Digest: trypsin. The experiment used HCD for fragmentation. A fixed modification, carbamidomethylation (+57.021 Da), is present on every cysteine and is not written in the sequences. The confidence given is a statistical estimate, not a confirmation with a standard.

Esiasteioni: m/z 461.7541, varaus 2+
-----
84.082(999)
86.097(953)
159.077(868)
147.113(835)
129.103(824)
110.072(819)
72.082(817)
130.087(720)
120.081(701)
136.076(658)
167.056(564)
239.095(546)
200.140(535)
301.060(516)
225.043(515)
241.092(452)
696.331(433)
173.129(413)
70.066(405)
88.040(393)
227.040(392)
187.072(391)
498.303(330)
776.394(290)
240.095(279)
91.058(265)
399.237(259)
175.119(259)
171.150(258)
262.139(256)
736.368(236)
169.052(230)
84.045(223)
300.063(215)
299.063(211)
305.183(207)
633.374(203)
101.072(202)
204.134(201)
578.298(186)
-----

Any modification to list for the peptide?
No, none.

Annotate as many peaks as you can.
y1 at 147.113; y2 at 262.139; b3 at 399.237; b4 at 498.303; b6 at 776.394; y1-H2O at 129.103; y1-NH3 at 130.087; imm V at 72.082; imm E-H2O at 84.045; imm K-NH3 at 84.082; imm L/I at 86.097; imm D at 88.040; imm Y at 136.076

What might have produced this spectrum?
RLEVYDK
ID confidence: 0.85
Alternative assignments: IIRDYDK (0.05)
More than one sequence is compatible with the scan.

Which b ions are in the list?
b3, b4 and b6.

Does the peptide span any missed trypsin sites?
The missed-cleavage count is 1, with no cut after R1.

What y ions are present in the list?
y1 and y2.